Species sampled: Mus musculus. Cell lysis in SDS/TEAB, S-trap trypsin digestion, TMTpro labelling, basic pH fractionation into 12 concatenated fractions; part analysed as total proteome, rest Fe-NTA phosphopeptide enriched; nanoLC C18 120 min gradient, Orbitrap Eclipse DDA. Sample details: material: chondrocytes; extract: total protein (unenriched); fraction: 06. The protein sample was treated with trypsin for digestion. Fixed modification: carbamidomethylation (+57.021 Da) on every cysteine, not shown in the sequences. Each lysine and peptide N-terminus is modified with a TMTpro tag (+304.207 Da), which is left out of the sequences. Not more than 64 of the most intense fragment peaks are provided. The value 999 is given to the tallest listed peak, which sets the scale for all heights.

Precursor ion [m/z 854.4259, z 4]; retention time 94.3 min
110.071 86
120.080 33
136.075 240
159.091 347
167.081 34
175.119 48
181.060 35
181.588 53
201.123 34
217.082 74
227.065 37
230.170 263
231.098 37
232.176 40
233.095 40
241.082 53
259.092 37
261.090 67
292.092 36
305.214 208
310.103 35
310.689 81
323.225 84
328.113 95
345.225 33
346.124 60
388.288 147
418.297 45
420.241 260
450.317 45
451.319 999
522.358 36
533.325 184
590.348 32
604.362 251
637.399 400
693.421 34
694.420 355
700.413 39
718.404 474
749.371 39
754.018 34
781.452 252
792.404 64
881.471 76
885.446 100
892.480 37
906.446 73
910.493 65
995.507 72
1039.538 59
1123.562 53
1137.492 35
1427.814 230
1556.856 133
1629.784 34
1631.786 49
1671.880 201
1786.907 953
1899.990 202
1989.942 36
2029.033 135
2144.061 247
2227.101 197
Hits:
  DIANYNKEDDIEDTMEESGWK (99%)
Modified residues: only the fixed ones
Molecular formula: C129[13C]21H231N29[15N]6O52S
Share of listed intensity explained: 82%
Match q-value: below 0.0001
From protein: Transmembrane 9 superfamily member 4 (Tm9sf4, Q8BH24)
Location: 309-329
Organism: Mus musculus
Neutral mass: 3413.674 Da
Order not shown by the fragments: T14-M15
Ions assigned:
- immonium Y, 136.075
- immonium W, 159.091
- internal DT, 217.082
- internal EE-28, 231.098
- internal TM, 233.095
- internal EE-18, 241.082
- internal EE, 259.092
- internal ME, 261.090
- whole tag, 305.214
- y2-17(2+), 310.689
- internal EDT-18, 328.113
- internal EDT, 346.124
- b1, 420.241
- y1, 451.319
- b2, 533.325
- b3, 604.362
- y2, 637.399
- y3, 694.420
- b4, 718.404
- y4, 781.452
- internal KEDD, 792.404
- b5, 881.471
- b10-17(2+), 885.446
- y5-18, 892.480
- y5, 910.493
- b6, 995.507
- y6, 1039.538
- b7, 1427.814
- b8, 1556.856
- b9, 1671.880
- b10, 1786.907
- b11, 1899.990
- b12, 2029.033
- b13, 2144.061
- b14-18, 2227.101